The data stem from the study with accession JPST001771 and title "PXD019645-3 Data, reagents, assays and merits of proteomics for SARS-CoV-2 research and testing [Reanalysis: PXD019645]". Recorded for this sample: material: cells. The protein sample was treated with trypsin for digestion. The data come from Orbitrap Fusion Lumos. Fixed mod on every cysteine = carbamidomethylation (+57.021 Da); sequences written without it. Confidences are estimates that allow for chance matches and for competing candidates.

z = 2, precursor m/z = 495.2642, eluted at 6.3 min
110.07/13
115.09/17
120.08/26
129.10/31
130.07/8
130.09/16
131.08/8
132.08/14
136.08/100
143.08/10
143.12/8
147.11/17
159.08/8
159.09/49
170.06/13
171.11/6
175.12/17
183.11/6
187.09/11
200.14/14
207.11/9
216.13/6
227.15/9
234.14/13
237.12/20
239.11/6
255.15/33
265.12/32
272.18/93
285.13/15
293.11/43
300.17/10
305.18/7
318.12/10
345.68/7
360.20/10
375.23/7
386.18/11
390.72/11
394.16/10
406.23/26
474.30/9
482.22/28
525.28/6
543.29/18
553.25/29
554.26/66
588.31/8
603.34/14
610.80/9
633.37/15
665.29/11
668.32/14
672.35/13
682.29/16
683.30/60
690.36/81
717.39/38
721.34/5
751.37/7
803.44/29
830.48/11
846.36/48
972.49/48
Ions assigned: 147.11 y1 +K, 234.14 y2 +S, 305.18 y3 +A, 406.23 y4 +T, 543.29 y5 +H, 690.36 y6 +F, 345.68 y6²⁺, 803.44 y7 +I, 300.17 b2 +WI, 129.10 y1-H2O, 130.09 y1-NH3, 216.13 y2-H2O, 525.28 y5-H2O, 672.35 y6-H2O, 272.18 a2, 386.18 int(FHT), 110.07 immonium H, 120.08 immonium F, 159.09 immonium W
Call: WIFHTASK
P(correct): 0.99
Modified residues: none
Chemical formula: C48H68N12O11
Theoretical neutral mass: 988.5131 Da
Precursor mass error: +0.8 ppm
Explained intensity: 35%
Cleavages seen: 7 of 7
Neutral mass: 988.514 Da
Residues the ladder does not order: none